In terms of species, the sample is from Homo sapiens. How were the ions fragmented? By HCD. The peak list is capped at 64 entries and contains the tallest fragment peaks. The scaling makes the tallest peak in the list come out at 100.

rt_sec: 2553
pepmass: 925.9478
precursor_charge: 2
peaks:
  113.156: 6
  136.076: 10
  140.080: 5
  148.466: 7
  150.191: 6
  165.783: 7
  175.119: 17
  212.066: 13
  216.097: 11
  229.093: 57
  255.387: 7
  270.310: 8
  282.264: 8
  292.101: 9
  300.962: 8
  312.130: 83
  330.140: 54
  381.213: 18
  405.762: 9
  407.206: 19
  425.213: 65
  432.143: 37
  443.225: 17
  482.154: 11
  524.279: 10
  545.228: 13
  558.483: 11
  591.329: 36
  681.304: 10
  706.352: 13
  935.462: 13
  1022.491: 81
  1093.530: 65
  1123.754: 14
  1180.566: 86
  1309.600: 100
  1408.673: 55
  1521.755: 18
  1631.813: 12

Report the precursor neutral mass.
1849.881 Da, i.e. (m/z − 1.00728) × 2.

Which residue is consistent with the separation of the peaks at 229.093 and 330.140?
The peaks are 101.047 apart, matching threonine (T) with residue mass 101.048.

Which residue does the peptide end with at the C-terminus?
That is arginine (R).

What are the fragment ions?
y(1)+ = 175.119 | b(2)-NH3+ = 212.066 | internal NT = 216.097 | b(2)+ = 229.093 | b(3)-H2O+ = 312.130 | b(3)+ = 330.140 | y(3)+ = 407.206 | b(4)-H2O+ = 425.213 | b(4)+ = 443.225 | b(5)-H2O+ = 524.279 | y(5)+ = 591.329 | y(6)+ = 706.352 | y(8)+ = 935.462 | y(9)+ = 1022.491 | y(10)+ = 1093.530 | y(11)+ = 1180.566 | y(12)+ = 1309.600 | y(13)+ = 1408.673 | y(14)+ = 1521.755

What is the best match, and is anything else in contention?
NNTLVESASTQDALTMR, 99%

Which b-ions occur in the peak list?
b2, b3 and b4.

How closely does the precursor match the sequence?
Against the calculated m/z of 925.9493, the error is -1.6 ppm.

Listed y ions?
y1, y3, y5, y6, y8, y9, y10, y11, y12, y13 and y14.

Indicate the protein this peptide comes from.
Tumor necrosis factor receptor superfamily member 19 (TNFRSF19, Q9NS68), residues 379 to 395.